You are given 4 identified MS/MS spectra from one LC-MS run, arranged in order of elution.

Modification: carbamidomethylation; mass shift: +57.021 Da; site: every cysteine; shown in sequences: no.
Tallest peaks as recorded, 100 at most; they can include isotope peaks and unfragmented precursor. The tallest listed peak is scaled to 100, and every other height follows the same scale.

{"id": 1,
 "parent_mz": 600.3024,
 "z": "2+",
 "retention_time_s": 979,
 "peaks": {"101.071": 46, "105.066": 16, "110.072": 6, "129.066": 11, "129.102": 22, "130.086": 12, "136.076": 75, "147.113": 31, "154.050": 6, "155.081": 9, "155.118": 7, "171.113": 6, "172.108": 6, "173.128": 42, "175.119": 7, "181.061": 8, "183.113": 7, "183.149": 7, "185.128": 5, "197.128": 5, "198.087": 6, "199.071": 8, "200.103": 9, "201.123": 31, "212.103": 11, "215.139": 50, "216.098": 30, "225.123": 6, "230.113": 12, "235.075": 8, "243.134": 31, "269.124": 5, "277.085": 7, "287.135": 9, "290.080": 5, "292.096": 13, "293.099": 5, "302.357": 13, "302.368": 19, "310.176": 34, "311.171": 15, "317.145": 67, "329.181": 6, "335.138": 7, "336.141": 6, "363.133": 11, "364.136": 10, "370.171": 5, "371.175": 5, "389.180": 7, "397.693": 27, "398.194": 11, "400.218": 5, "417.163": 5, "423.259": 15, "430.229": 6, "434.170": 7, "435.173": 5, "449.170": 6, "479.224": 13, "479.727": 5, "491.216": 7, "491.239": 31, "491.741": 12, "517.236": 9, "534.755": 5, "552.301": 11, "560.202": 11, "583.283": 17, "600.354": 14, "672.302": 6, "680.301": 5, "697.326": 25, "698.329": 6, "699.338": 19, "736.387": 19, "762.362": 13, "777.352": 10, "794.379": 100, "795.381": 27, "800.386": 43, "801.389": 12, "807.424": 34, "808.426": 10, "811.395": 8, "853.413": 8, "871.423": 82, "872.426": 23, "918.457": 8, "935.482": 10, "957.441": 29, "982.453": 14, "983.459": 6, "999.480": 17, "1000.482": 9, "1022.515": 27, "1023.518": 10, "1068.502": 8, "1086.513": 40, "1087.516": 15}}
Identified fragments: y1 +K = 147.113; y2 +Y = 310.176; y3 +L = 423.259; y4 +E = 552.301; y5 +M[+15.9949] = 699.338; y6 +T = 800.386; y7 +A = 871.423; y8 +Q = 999.480; y9 +S = 1086.513; b2 +IS = 201.123; b3 +Q = 329.181; b4 +A = 400.218; b7 +TM[+15.9949]E = 777.352; y1-H2O = 129.102; y1-NH3 = 130.086; y6-CH4SO = 736.387; y7-CH4SO = 807.424; y7-H2O = 853.413; y8-CH4SO = 935.482; y8-NH3 = 982.453; y8-H2O++ = 491.239; y9-CH4SO = 1022.515; y9-H2O = 1068.502; y9-H2O++ = 534.755; b2-H2O = 183.113; b3-H2O = 311.171; a2 = 173.128; SQA-H2O internal = 269.124; SQA internal = 287.135; ATM[+15.9949]E internal = 449.170; TM[+15.9949]EL internal = 491.216; imm Q = 101.071; imm Y = 136.076; y8-H2O++ M+1 = 491.741; y6 M+1 = 801.389; y7-CH4SO M+1 = 808.426; y7 M+1 = 872.426; y8-NH3 M+1 = 983.459; y8 M+1 = 1000.482; y9-CH4SO M+1 = 1023.518; y9 M+1 = 1087.516
Best hit: ISQATM[+15.9949]ELYK, firm
Bond coverage: 9 of 9 | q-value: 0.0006 | Protein: Membrane protein insertase YidC (yidC, Q5ZR81) | Location: 412-421 | Observed mass: 1198.590 Da | Stretches of unproven order: none

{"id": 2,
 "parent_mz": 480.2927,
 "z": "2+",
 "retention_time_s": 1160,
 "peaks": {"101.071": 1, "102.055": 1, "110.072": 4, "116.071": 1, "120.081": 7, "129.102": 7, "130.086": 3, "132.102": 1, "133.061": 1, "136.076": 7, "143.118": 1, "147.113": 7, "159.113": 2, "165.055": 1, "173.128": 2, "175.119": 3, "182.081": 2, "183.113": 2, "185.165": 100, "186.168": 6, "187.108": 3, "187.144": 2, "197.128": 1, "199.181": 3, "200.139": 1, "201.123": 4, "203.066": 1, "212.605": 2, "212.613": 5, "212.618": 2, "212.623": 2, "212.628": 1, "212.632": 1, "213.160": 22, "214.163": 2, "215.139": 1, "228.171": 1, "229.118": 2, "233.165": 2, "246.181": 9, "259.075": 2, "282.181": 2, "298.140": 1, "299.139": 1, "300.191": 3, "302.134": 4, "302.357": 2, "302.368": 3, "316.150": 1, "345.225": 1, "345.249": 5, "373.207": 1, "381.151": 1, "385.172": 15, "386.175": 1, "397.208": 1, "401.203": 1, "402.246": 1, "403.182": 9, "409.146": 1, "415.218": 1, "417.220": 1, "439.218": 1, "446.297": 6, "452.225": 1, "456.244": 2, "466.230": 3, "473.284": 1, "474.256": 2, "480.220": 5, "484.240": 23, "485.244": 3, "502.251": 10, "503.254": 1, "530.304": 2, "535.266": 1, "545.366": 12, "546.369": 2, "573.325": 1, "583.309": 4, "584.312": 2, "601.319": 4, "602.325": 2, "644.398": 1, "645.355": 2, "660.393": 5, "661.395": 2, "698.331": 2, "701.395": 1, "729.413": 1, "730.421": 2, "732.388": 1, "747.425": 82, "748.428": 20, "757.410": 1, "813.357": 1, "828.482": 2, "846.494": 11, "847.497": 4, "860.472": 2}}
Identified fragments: y1 +K = 147.113; y2 +V = 246.181; y3 +V = 345.249; y4 +T = 446.297; y5 +V = 545.366; y6 +D = 660.393; y7 +S = 747.425; y8 +V = 846.494; b2 +LV = 213.160; b3 +S = 300.191; b4 +D = 415.218; y1-H2O = 129.102; y1-NH3 = 130.086; y2-H2O = 228.171; y4-NH3++ = 215.139; y7-H2O = 729.413; y8-H2O = 828.482; b3-H2O = 282.181; b4-H2O = 397.208; a2 = 185.165; VS-CO internal = 159.113; VT-CO internal = 173.128; VT-H2O internal = 183.113; VS internal = 187.108; VT internal = 201.123; SD internal = 203.066; VSD internal = 302.134; VSDV internal = 401.203; SDVT internal = 403.182; a2 M+1 = 186.168; b2 M+1 = 214.163; y5 M+1 = 546.369; y6 M+1 = 661.395; y7 M+1 = 748.428; y8 M+1 = 847.497
Best hit: LVSDVTVVK, firm
Bond coverage: 8 of 8 | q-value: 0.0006 | Observed mass: 958.571 Da | Stretches of unproven order: none
Likely interfering peptide: LDSLINQR (2+, m/z 479.77): y1 = 175.119; b2 = 229.118; b3 = 316.150; y3 = 417.220; y4 = 530.304; y6 = 730.421

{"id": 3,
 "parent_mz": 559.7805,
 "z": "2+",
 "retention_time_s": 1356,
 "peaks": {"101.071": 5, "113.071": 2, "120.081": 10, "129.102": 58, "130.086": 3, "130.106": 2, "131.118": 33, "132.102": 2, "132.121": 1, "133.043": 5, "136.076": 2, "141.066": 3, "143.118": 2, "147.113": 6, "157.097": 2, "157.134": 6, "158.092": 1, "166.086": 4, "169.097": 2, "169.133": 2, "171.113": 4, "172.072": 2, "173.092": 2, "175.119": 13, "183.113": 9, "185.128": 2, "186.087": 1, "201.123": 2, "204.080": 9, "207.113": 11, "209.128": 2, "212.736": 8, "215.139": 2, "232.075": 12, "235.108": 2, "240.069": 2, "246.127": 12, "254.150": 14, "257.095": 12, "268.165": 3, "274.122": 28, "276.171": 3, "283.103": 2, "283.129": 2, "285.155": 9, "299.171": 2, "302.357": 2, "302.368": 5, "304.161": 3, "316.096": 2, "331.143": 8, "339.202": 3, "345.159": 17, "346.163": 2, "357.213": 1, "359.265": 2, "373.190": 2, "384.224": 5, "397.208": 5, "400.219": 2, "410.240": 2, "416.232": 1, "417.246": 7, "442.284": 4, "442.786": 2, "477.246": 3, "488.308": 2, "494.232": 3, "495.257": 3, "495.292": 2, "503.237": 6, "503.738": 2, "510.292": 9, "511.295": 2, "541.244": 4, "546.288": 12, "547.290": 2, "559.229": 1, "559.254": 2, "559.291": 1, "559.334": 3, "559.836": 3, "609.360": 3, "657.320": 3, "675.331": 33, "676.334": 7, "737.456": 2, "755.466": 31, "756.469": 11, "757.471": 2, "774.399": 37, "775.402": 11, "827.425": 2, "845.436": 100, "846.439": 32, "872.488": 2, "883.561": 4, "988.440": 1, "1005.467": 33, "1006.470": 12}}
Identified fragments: y1 +R = 175.119; y2 +E = 304.161; y3 +L = 417.246; y4 +E = 546.288; y5 +E = 675.331; y6 +V = 774.399; y7 +A = 845.436; y8 +C = 1005.467; y8++ = 503.237; b2 +IC = 274.122; b3 +A = 345.159; y1-NH3 = 158.092; y3-NH3 = 400.219; y5-H2O = 657.320; y7-H2O = 827.425; y8-NH3 = 988.440; y8-H2O++ = 494.232; a2 = 246.127; AV-CO internal = 143.118; AV internal = 171.113; CA-CO internal = 204.080; CA internal = 232.075; CAV internal = 331.143; imm C(cam) = 133.043; b3 M+1 = 346.163; y8++ M+1 = 503.738; y4 M+1 = 547.290; y5 M+1 = 676.334; y6 M+1 = 775.402; y7 M+1 = 846.439; y8 M+1 = 1006.470
Best hit: ICAVEELER, firm
Bond coverage: 8 of 8 | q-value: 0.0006 | Observed mass: 1117.546 Da | Stretches of unproven order: none

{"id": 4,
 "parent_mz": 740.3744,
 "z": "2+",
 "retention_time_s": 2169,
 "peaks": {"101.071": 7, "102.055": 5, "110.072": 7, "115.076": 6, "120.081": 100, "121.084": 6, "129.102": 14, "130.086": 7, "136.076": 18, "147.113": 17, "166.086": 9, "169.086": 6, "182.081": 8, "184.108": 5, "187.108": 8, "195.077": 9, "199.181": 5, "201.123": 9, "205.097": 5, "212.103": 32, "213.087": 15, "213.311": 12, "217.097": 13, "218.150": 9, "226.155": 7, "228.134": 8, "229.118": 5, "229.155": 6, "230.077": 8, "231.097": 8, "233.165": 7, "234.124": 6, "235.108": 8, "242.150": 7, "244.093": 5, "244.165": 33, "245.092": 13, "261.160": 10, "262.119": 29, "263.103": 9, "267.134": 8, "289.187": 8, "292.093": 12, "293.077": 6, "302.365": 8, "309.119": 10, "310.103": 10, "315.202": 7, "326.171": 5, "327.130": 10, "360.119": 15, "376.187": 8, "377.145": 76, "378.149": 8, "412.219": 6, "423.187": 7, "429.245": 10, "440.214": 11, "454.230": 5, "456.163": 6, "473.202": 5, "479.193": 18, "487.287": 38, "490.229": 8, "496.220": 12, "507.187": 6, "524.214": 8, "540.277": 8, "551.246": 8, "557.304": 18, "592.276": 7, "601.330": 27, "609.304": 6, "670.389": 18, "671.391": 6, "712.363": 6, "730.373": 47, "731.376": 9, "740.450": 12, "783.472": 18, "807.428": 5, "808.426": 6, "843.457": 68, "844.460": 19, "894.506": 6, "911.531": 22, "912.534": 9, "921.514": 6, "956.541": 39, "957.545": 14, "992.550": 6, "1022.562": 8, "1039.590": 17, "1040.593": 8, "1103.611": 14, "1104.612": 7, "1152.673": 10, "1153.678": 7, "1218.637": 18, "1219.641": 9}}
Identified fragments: y1 +K = 147.113; y2 +A = 218.150; y3 +A = 289.187; y5 +PT = 487.287; y6 +N = 601.330; y7 +E = 730.373; y8 +L = 843.457; y9 +L = 956.541; y10 +F = 1103.611; y11 +D = 1218.637; b2 +FN = 262.119; b3 +D = 377.145; b4 +F = 524.214; y1-H2O = 129.102; y1-NH3 = 130.086; y2-NH3 = 201.123; y7-H2O = 712.363; b2-NH3 = 245.092; b3-NH3 = 360.119; b4-NH3 = 507.187; a2 = 234.124; a4 = 496.220; NP-CO internal = 184.108; NP internal = 212.103; ND internal = 230.077; FL-CO internal = 233.165; DF-CO internal = 235.108; EN internal = 244.093; FL internal = 261.160; DF internal = 263.103; DFL internal = 376.187; LENP internal = 454.230; NDFL internal = 490.229; imm E = 102.055; imm F = 120.081; imm F M+1 = 121.084; b3 M+1 = 378.149; y7 M+1 = 731.376; y8 M+1 = 844.460; y9 M+1 = 957.545; y10 M+1 = 1104.612; y11 M+1 = 1219.641
Best hit: FNDFLLENPTAAK, good
Bond coverage: 10 of 12 | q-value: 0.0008 | Protein: DNA gyrase subunit B (gyrB, A0A378K0N5) | Location: 358-370 | Observed mass: 1478.734 Da | Stretches of unproven order: F1-N2, P9-T10

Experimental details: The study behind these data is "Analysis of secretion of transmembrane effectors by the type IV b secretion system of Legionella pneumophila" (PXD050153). The specimen is from Legionella pneumophila. Cleavage enzyme: trypsin. Instrument: Q Exactive; fragmentation: HCD.